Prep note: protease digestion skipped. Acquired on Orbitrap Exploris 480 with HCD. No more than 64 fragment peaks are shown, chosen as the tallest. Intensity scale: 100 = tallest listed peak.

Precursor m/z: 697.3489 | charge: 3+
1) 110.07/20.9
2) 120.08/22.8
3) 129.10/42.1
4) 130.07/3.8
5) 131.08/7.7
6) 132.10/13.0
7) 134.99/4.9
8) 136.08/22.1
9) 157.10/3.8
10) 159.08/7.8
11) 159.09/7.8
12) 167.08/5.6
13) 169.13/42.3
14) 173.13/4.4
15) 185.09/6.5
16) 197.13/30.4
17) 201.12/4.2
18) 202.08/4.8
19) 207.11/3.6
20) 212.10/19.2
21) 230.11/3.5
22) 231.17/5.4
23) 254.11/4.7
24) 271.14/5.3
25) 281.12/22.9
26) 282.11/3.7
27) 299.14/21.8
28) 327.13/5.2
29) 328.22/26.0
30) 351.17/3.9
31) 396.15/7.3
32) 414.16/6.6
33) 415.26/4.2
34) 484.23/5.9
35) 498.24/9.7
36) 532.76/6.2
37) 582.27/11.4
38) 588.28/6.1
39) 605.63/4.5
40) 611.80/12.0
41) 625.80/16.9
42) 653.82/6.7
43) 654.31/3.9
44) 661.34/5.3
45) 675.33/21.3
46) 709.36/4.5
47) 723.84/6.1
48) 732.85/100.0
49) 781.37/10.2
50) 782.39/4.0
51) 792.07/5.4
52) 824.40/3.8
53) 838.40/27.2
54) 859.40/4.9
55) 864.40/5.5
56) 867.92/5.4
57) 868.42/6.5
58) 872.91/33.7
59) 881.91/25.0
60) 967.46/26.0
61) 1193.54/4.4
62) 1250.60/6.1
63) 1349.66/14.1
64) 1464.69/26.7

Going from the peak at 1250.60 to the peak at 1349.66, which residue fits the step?
Delta = 99.06; match: valine (V) (residue mass 99.07).

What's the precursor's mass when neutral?
First m/z − 1.00728, then × 3: 2089.025 Da.

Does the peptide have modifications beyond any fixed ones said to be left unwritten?
None to report.

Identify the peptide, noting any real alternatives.
SALGSHREEPWVDPNSPVL (99%)

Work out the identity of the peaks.
110.07 → H immonium
131.08 → a2
132.10 → y1
157.10 → internal SP-CO
159.08 → b2
159.09 → W immonium
167.08 → internal SP-H2O
169.13 → internal PV-CO
185.09 → internal SP
197.13 → internal PV
202.08 → internal NS
212.10 → internal PN
231.17 → y2
281.12 → internal PNS-H2O
299.14 → internal PNS
327.13 → internal DPN
328.22 → y3
414.16 → internal DPNS
415.26 → y4
484.23 → b9++
498.24 → internal PWVD
532.76 → b10++
625.80 → b11++
675.33 → b12++
723.84 → b13-H2O++
732.85 → b13++
781.37 → b14++
838.40 → b15++
872.91 → b16-H2O++
881.91 → b16++
967.46 → b9
1250.60 → b11
1349.66 → b12
1464.69 → b13

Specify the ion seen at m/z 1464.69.
m/z: 1464.69 | Ion: b13 | Description: the first 13 residues (SALGSHREEPWVD), charge 1+